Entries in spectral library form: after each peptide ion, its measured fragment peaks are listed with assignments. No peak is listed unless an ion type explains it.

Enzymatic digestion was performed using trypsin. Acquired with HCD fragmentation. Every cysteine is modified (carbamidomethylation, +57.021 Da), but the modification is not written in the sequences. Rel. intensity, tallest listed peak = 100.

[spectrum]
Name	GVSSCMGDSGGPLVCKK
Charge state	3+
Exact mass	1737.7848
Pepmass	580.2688
129.102:100 [a2]
1582.705:66 [y15]
157.097:29 [b2]
1248.612:27 [y12]
945.518:24 [y9]
1408.644:22 [y13]
1117.565:21 [y11]
435.239:19 [y3]
748.339:15 [y14++]
335.100:15 [int(SSC)]
559.282:14 [y11++]
133.043:12 [immonium C(cam)]
534.309:12 [y4]
744.450:11 [y6]
473.258:10 [y9++]
244.129:6 [b3]
Match confidence: 0.99

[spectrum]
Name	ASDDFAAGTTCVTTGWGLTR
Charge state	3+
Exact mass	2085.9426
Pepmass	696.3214
891.476:100 [y8]
689.379:72 [y6]
790.429:65 [y7]
446.276:39 [y4]
990.542:33 [y9]
632.356:30 [y5]
389.134:16 [b4]
607.240:16 [b6]
1150.579:15 [y10]
678.278:15 [b7]
536.205:14 [b5]
159.093:13 [immonium W]
276.170:12 [y2]
159.077:11 [b2]
120.082:11 [immonium F]
133.044:10 [immonium C(cam)]
508.210:9 [a5]
131.082:9 [a2]
318.094:8 [int(SDD)]
389.256:8 [y3]
334.141:8 [int(DFA)]
446.204:7 [int(TTGW)]
175.120:6 [y1]
836.346:6 [b9]
308.166:5 [y5-NH3++]
262.088:5 [int(TC)]
Match confidence: 0.99

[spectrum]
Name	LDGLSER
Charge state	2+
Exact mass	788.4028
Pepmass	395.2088
86.096:100 [immonium L/I]
561.299:31 [y5]
676.327:23 [y6]
175.119:14 [y1]
201.123:11 [a2]
391.193:10 [y3]
229.118:6 [b2]
217.082:3 [int(SE)]
287.138:2 [y2-NH3]
304.161:2 [y2]
Match confidence: 0.98

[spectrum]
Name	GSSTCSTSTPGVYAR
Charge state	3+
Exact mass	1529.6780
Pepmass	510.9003
662.357:100 [y6]
565.305:31 [y5]
409.216:14 [y3]
508.284:7 [y4]
175.118:5 [y1]
155.080:5 [int(PG)]
145.060:5 [b2]
331.105:4 [int(STC-H2O)]
171.075:3 [int(ST-H2O)]
850.434:3 [y8]
214.081:3 [b3-H2O]
117.065:3 [a2]
315.127:2 [b4-H2O]
763.402:2 [y7]
246.155:2 [y2]
349.117:2 [int(STC)]
189.086:2 [int(ST)]
254.148:2 [int(PGV)]
248.069:2 [int(CS)]
133.042:2 [immonium C(cam)]
136.075:2 [immonium Y]
161.091:2 [int(ST-CO)]
951.481:1 [y9]
382.206:1 [y7++]
Match confidence: 0.99

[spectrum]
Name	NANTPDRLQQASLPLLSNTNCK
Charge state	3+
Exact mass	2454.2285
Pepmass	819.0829
1046.527:100 [y9]
1409.707:21 [b13]
836.390:20 [y7]
723.307:20 [y6]
1278.615:13 [b12-H2O]
401.176:11 [b4]
1010.500:10 [b9]
186.087:10 [b2]
211.144:9 [int(LP)]
1381.716:9 [a13]
2055.054:9 [y18]
949.477:8 [y8]
183.148:8 [int(LP-CO)]
158.092:7 [a2]
1296.632:7 [b12]
1138.555:6 [b10]
636.277:6 [y5]
1246.636:5 [y11]
1209.598:5 [b11]
2270.150:5 [y20]
216.097:4 [int(NT)]
307.143:4 [y2]
882.438:3 [b8]
522.233:3 [y4]
1159.604:3 [y10]
421.186:3 [y3]
1317.676:3 [y12]
738.385:3 [int(PDRLQQ)]
2156.101:3 [y19]
696.358:3 [b13-H2O++]
324.228:3 [int(LPL)]
300.129:2 [b3]
Match confidence: 0.99

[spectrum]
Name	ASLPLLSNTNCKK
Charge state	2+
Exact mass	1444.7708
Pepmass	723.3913
587.814:100 [y10++]
1174.617:60 [y10]
851.400:48 [y7]
964.484:39 [y8]
211.143:28 [int(LP)]
254.149:25 [b3-H2O]
183.148:19 [int(LP-CO)]
129.102:16 [y1-H2O]
1077.565:15 [y9]
644.354:13 [y11++]
435.237:12 [y3]
764.368:12 [y6]
324.227:10 [int(LPL)]
482.747:10 [y8++]
579.304:9 [y10-NH3++]
133.043:6 [immonium C(cam)]
147.112:6 [y1]
159.076:5 [b2]
549.281:5 [y4]
578.812:5 [y10-H2O++]
369.212:4 [b4]
539.287:4 [y9++]
464.287:3 [b5-H2O]
289.134:3 [int(CK)]
650.331:3 [y5]
275.208:3 [y2]
131.081:3 [a2]
Match confidence: 0.99